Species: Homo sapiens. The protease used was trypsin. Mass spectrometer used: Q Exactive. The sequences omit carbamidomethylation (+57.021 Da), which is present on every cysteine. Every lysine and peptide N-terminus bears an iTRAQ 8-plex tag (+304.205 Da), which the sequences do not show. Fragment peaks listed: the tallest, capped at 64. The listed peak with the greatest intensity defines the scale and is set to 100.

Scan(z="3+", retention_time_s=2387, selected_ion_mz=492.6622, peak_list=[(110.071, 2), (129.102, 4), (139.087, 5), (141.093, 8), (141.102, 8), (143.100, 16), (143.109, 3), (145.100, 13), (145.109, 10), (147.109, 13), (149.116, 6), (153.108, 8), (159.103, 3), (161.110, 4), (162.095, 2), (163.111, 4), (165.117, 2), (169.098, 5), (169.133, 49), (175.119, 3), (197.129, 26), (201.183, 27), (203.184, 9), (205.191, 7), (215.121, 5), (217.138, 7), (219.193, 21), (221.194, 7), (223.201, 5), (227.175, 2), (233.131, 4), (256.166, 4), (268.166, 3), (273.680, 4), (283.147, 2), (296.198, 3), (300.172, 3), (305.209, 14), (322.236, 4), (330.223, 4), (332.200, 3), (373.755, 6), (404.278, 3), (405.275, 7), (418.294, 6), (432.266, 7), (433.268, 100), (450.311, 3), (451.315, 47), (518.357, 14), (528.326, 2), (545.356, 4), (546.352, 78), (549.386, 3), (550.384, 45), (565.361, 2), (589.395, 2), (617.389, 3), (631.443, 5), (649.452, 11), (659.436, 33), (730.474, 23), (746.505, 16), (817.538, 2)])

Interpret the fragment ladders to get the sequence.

For precursor m/z 492.6622 and charge 3+: neutral mass 1474.965 Da.

Stepping through the y ions from the C-terminus, beginning from water plus a proton (19.018):
y1 451.315: +432.297 = K(+304.21)
y2 550.384: +99.069 = V
y3 649.452: +99.068 = V
y4 746.505: +97.053 = P
y5 817.538: +71.033 = A
MH+ minus the last y ion: 658.43 = unidentified residues

b ladder as read from the N-terminus, with a proton (1.007) as the base:
b1 433.268: +432.261 = Q with the terminal +304.21
b2 546.352: +113.084 = L/I
b3 659.436: +113.084 = L/I
b4 730.474: +71.038 = A

Spectrum assigned to QILAPVVK (calc. 1474.970 Da). The masses do not tell L from I, so that choice is not read from the ladders.

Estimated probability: 0.95
Peak labels: 141.102 (int. AP-CO), 169.098 (int. AP), 169.133 (int. PV-CO), 197.129 (int. PV), 227.175 (int. IL), 268.166 (int. APV), 296.198 (int. PVV), 305.209 (tag ion), 373.755 (y4 2+), 405.275 (a1), 433.268 (b1), 451.315 (y1), 518.357 (a2), 546.352 (b2), 550.384 (y2), 631.443 (a3), 649.452 (y3), 659.436 (b3), 730.474 (b4), 746.505 (y4), 817.538 (y5)